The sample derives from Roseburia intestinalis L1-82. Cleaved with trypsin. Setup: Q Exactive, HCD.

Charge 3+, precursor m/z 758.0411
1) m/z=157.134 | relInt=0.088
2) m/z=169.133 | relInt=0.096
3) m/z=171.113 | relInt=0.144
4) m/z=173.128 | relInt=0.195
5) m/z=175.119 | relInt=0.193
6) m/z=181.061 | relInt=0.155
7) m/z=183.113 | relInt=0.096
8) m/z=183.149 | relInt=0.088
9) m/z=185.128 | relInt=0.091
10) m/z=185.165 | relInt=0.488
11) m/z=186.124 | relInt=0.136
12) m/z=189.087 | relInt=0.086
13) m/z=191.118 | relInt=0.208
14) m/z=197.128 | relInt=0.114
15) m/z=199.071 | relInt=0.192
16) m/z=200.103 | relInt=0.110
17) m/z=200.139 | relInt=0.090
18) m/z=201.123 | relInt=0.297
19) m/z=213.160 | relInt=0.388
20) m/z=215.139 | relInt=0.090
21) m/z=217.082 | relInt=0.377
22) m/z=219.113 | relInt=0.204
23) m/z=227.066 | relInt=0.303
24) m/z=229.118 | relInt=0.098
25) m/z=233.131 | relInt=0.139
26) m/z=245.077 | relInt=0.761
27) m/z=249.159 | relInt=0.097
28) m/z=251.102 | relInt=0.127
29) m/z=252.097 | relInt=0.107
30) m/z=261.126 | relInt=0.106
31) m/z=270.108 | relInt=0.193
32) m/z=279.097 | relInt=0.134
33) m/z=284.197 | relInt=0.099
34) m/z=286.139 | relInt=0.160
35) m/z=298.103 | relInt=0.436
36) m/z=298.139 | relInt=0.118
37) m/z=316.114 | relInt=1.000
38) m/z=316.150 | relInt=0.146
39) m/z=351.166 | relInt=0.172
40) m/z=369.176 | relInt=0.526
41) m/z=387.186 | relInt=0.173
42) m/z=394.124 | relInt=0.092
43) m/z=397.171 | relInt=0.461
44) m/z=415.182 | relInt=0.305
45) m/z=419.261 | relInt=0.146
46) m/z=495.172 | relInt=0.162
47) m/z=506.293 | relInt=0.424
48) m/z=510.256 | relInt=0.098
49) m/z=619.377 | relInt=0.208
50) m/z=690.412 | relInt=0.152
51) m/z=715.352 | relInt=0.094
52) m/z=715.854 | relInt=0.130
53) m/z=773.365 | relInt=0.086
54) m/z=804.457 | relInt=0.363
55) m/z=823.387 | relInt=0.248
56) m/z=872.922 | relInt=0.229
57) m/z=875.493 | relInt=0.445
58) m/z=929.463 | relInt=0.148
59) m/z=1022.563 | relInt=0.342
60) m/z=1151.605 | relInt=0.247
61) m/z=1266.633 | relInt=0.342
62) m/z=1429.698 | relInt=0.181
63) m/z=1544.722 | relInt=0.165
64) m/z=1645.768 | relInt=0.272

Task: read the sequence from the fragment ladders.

Converting the precursor at m/z 758.0411 (3+) to neutral mass gives 2271.101 Da.

y-ion ladder, read starting at the C-terminus, from H2O plus a proton (19.018):
y? 419.261: +400.243 = residues left unassigned
y? 506.293: +87.032 = S
y? 619.377: +113.084 = L/I
y? 690.412: +71.035 = A
y? 804.457: +114.045 = N
y? 875.493: +71.036 = A
y? 1022.563: +147.070 = F
y? 1151.605: +129.042 = E
y? 1266.633: +115.028 = D
y? 1429.698: +163.065 = Y
y? 1544.722: +115.024 = D
y? 1645.768: +101.046 = T
MH+ minus the last y ion: 626.34 = residues left unassigned

Reading the b ions from the N-terminus, with a proton (1.007) as the start:
b2 245.077: +244.070 = a mass that would fit D + E, or M(+15.99) + P
b3 316.114: +71.037 = A
b4 415.182: +99.068 = V

Given the precursor mass, the b ion at 415.182 and the y ion at 1645.768 break bonds that are 212.17 apart: a mass that would fit L/I + V

That gives [244.070]AV[212.17]TDYDEFANALS[400.243]; these steps do not settle the rest. Read L as L or I.

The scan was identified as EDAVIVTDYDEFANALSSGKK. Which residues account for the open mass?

Gap 244.070 -> ED (244.070)
Gap 212.17 -> IV (212.152)
Gap 400.243 -> SGKK (400.243)
Total: 2271.091 Da calculated, 2271.101 Da from the precursor.

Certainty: 0.99
Matched peaks:
157.134,internal-AL-CO
171.113,internal-AV
173.128,internal-VT-CO
183.113,internal-VT-H2O
185.128,internal-AL
185.165,internal-VI-CO
186.124,internal-GK
191.118,internal-FA-CO
201.123,internal-VT
213.160,internal-VI
217.082,a2
219.113,internal-FA
227.066,b2-H2O
245.077,b2
251.102,internal-DY-CO
279.097,internal-DY
284.197,internal-AVI
286.139,internal-DAV
298.103,b3-H2O
298.139,internal-VTD-H2O
316.114,b3
316.150,internal-VTD
387.186,a4
394.124,internal-DYD
397.171,b4-H2O
415.182,b4
419.261,y4
495.172,internal-TDYD
506.293,y5
510.256,b5-H2O
619.377,y6
690.412,y7
715.352,y13^2
715.854,y13^2+i
804.457,y8
823.387,y15^2
872.922,y16^2
875.493,y9
929.463,y17^2
1022.563,y10
1151.605,y11
1266.633,y12
1429.698,y13
1544.722,y14
1645.768,y15